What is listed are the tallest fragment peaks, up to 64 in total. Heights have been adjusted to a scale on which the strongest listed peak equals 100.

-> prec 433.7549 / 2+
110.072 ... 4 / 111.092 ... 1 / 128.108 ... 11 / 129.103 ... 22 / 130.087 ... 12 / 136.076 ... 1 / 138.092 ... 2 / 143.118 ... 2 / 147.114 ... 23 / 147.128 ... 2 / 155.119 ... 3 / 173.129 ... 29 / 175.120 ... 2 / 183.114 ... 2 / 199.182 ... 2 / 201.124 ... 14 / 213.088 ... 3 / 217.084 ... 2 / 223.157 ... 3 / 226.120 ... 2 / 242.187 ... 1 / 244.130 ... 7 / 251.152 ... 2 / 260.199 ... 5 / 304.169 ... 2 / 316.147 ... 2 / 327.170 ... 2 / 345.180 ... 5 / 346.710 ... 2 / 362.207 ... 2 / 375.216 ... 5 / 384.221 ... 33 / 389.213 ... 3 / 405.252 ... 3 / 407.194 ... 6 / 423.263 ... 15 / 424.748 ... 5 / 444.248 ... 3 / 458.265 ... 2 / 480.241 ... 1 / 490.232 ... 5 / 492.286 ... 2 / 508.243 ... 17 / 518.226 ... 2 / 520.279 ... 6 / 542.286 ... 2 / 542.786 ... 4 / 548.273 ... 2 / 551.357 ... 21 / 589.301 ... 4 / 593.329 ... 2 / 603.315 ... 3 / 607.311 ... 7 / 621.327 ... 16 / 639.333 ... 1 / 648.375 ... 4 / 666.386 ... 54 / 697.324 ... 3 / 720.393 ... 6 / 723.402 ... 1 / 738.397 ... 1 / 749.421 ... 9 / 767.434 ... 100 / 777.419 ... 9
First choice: VTDKYLK
Confidence: 99%
Modified residues: none
Elemental formula: C40H67N9O12
Mass error: +5.0 ppm
Share of listed intensity explained: 80%
Cleavages seen: 6 of 6
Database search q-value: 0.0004
Protein: sulfate adenylyltransferase (SAMN02745219_03055, A0A1M6L4S9)
Position in protein: 401-407
Observed mass: 865.495 Da
Specificity: one end was not made by the enzyme
Order not shown by the fragments: none
Peak labels: y1-H2O at 129.10; y1-NH3 at 130.09; imm. Y at 136.08; y1 at 147.11; a2 at 173.13; b2-H2O at 183.11; b2 at 201.12; internal TD at 217.08; y2-H2O at 242.19; internal DK at 244.13; y2 at 260.20; internal TDK-H2O at 327.17; internal TDK at 345.18; y6-H2O^2 at 375.22; y6^2 at 384.22; y3-H2O at 405.25; internal DKY at 407.19; y3 at 423.26; precursor-H2O^2 at 424.75; b4 at 444.25; internal TDKY at 508.24; internal DKYL at 520.28; y4 at 551.36; b5-H2O at 589.30; b5 at 607.31; y5-H2O at 648.38; y5 at 666.39; b6 at 720.39; y6-H2O at 749.42; y6 at 767.43

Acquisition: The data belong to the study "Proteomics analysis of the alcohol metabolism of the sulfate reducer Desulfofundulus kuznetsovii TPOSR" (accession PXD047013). Biological source: Desulfofundulus sp. TPOSR. The study asks which enzymes a newly isolated thermophilic sulfate reducer uses to oxidise methanol, since its methyl transferase operon is incomplete. Cells were grown with sulfate and methanol, ethanol or lactate as electron donor, in medium with or without cobalt and vitamin B12, and whole-cell proteomes were compared by label-free quantification. enzyme=trypsin. Precursors were fragmented using HCD; instrument: Orbitrap Exploris 480.